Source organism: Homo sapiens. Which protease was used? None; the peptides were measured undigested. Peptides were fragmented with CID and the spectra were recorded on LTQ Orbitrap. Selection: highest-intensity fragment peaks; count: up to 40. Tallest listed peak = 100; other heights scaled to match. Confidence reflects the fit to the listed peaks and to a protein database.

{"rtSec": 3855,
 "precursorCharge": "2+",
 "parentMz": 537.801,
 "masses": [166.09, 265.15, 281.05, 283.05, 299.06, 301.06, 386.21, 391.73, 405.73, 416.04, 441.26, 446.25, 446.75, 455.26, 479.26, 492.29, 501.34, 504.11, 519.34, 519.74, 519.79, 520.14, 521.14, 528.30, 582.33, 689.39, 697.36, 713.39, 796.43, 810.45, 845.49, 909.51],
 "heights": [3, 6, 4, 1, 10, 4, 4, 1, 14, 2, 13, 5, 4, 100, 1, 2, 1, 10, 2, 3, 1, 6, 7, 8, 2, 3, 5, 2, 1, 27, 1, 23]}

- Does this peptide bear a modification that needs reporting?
  No modifications to list.

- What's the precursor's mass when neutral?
  Using (m/z − 1.00728) × 2, the mass is 1073.587 Da.

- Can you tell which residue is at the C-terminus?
  Phenylalanine, F.

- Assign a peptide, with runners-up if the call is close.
  * TQRPVDIVF	99%

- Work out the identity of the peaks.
  m/z 166.09: y1
m/z 265.15: y2
m/z 386.21: b3
m/z 405.73: b7^2+
m/z 446.25: b8-H2O^2+
m/z 446.75: b8-NH3^2+
m/z 455.26: b8^2+
m/z 582.33: b5
m/z 689.39: y6
m/z 697.36: b6
m/z 810.45: b7
m/z 845.49: y7
m/z 909.51: b8

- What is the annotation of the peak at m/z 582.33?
  At m/z 582.33 the ion is b5, which denotes the first 5 residues (TQRPV), charge 1+.